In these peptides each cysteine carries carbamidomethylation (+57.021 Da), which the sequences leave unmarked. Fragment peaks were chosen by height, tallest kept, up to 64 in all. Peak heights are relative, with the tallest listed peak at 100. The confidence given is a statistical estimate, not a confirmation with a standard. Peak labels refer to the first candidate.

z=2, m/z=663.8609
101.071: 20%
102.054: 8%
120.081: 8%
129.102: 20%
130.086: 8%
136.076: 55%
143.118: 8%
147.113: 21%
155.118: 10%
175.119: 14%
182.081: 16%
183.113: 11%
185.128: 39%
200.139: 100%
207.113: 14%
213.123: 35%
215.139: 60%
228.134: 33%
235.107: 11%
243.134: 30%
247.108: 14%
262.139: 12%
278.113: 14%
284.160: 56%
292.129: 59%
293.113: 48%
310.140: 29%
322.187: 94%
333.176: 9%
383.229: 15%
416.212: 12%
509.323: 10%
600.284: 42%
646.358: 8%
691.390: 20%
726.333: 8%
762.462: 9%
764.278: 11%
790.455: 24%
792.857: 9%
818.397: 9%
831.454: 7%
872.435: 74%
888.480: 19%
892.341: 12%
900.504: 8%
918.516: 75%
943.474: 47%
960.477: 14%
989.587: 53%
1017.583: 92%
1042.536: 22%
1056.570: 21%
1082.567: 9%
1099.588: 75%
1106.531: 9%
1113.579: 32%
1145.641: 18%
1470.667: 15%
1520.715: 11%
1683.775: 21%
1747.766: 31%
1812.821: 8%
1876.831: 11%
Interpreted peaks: 147.113: y1 +K, 831.454: y9, 888.480: y10 +G, 1056.570: y12 +PA, 1113.579: y13 +G, 130.086: y1-NH3, 200.139: y2-H2O, 129.102: a2, 102.054: E immonium
Call: VGGGPAGGAAAETLAK (confidence 80%)
Precursor neutral mass: 1325.707 Da

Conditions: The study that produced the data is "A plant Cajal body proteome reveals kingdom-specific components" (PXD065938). Organism: Nicotiana benthamiana. Conditions of this sample: material: leaf nuclear fractions and isolated Cajal bodies; extract: fluorescence-activated sorted nuclei and particles, crosslink reversed; method: label-free, Orbitrap Exploris 480, top20 HCD; pooled peak list. Proteolysis was carried out with trypsin. Note that fragments of known charge are reported as if singly charged.